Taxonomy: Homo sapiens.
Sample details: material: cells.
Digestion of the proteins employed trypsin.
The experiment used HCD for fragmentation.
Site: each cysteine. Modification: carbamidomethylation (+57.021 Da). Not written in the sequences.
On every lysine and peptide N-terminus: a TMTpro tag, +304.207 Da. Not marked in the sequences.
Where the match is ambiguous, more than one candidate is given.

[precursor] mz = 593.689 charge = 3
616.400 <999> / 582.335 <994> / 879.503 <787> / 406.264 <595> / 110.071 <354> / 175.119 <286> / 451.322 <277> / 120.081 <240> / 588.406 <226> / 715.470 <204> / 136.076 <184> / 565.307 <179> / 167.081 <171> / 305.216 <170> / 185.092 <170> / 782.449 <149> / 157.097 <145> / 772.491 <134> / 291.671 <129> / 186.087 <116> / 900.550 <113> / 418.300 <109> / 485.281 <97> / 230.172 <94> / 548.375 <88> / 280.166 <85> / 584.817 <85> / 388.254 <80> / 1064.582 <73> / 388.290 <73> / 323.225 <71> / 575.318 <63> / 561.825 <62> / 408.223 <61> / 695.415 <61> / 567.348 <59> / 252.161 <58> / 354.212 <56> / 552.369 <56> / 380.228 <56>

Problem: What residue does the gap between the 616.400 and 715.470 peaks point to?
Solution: The spacing of 99.070 matches valine (V), whose residue mass is 99.068.

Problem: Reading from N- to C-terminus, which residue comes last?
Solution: It is arginine (R).

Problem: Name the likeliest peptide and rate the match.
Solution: {"TPIVGQPSIPGGPVR": "99%"}

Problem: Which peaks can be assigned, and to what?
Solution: y1 175.119 | y5 485.281 | y6 582.335 | y6++ 291.671 | y7 695.415 | y8 782.449 | y9 879.503 | y11 1064.582 | b1 406.264 | b3 616.400 | b4 715.470 | b5 772.491 | b6 900.550 | y3-NH3 354.212 | y6-NH3 565.307 | a3 588.406 | internal-VG 157.097 | internal-PS-H2O 167.081 | internal-PS 185.092 | internal-GQ 186.087 | internal-PGGPV 408.223 | intact tag 305.216

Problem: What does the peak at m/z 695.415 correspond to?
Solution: The identity of the m/z 695.415 peak is y7: the last 7 residues (IPGGPVR), charge 1+.